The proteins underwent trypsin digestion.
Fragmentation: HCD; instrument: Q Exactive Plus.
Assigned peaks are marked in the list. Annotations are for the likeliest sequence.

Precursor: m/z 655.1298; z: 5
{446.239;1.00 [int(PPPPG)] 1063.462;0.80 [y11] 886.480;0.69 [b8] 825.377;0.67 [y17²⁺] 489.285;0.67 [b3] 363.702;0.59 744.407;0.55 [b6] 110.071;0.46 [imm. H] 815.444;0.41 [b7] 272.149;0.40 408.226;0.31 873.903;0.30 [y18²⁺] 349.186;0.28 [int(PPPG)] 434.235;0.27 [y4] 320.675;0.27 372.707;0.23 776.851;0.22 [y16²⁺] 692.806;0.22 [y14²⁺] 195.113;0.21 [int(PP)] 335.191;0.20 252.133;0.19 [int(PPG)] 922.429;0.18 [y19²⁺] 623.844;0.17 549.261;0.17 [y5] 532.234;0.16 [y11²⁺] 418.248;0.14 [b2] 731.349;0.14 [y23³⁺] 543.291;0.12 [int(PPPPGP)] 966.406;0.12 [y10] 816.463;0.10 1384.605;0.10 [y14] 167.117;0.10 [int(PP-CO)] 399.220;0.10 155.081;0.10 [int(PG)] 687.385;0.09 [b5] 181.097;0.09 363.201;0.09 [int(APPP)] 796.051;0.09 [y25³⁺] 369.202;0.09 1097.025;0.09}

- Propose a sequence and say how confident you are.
  1. [TMT6plex]-STAPTGAAPPPPGPPPPPAPSHPSSGADDSATR: high

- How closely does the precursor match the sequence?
  The error is +0.5 ppm, given a calculated m/z of 655.1294.

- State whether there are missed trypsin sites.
  None present.